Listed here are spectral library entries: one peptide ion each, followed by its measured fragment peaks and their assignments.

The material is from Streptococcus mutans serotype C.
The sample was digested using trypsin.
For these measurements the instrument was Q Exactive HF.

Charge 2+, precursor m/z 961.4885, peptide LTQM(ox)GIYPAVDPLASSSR
136.075 2 imm(Y)
195.076 2
197.129 3 b2-H2O
205.064 3 int M(ox)G
216.327 14
230.114 3 int TQ
276.101 3 int QM(ox)
290.152 6
303.650 4
303.690 6
316.096 3
318.148 14 int M(ox)GI
325.186 3 b3-H2O
333.121 2 int QM(ox)G
343.199 3 b3
383.196 2 int PAVD
401.186 9
429.182 7
436.216 3 y4
446.209 2 int QM(ox)GI
490.235 3 b4
507.254 3 y5
519.263 6 a5
529.243 4 b5-H2O
547.252 7 b5
596.331 3
632.342 8
642.317 4 b6-H2O
659.339 2
692.307 3
699.379 2 y7-H2O
717.388 100 y7
832.411 7 y8
845.912 2 y16-NH3++
931.474 3 y9
1002.525 2 y10
1081.552 2 y11-H2O
1082.533 2 y11-NH3
1099.573 76 y11
1262.639 59 y12
1264.610 6
1432.743 12 y14
1515.774 2 y15-CH4SO
1516.751 3
Chance of being right: 0.99

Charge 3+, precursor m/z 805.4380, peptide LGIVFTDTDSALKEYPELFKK
171.113 48 b2
173.128 17
175.119 13
185.128 9
185.165 39
197.128 26
199.181 14
201.123 32
213.160 17
214.119 14
214.154 13
216.639 25
216.665 41
217.082 12
219.149 16
227.103 13
227.175 10
242.149 10
270.180 13 int GIV
275.208 29 y2
276.170 13
284.196 100 b3
303.652 25
303.694 15
346.178 24
355.270 14 a4
383.262 11 b4
417.251 11 int GIVF
422.275 29 y3
475.225 32
581.287 12
586.260 10
599.799 10
600.289 9
603.286 53
615.347 10 int PELFK
673.324 13
704.394 17
716.360 10
723.361 12
727.408 10
761.447 45 y6
779.378 10
834.946 11 y14++
835.437 10
863.437 11
892.445 12 y15++
924.515 17 y7
942.976 37 y16++
1016.515 69 y17++
1048.502 36
1049.521 13 b10
1053.548 45 y8
1066.045 31 y18++
1069.497 12
1107.540 12
1156.538 28
1161.600 13
1181.640 36 y9
1227.543 31
1248.620 39
1294.709 12
1295.734 14
1385.686 14
Chance of being right: 0.90